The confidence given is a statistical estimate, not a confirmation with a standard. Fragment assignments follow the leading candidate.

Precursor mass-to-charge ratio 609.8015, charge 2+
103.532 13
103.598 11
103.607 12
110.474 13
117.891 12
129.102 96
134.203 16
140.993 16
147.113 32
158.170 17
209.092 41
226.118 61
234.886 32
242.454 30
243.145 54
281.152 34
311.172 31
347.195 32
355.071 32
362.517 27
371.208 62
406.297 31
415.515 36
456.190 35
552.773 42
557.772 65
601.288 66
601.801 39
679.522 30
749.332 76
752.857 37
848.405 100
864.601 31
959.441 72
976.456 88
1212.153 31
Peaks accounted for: 129.102 y1-H2O, 147.113 y1, 226.118 b2-NH3, 243.145 b2, 347.195 y3, 371.208 b3, 552.773 y10 2+, 601.288 parent-NH3 2+, 749.332 y7, 848.405 y8, 959.441 y9-NH3, 976.456 y9
Candidate sequences:
#1 NKQVSDAEAEK, 99%
Modified residues: none
Formula: C49H83N15O21
Theoretical neutral mass: 1217.5888 Da
Error: -0.3 ppm
Share of listed intensity explained: 54%
Residues whose order the peaks leave open: S5-E8, A9-E10

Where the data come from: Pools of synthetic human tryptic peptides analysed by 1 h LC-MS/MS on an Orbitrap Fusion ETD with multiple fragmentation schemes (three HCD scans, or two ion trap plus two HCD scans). Sample details: run type: standard. How were the ions fragmented? By HCD. No biological sample was used; the peptides were synthesised.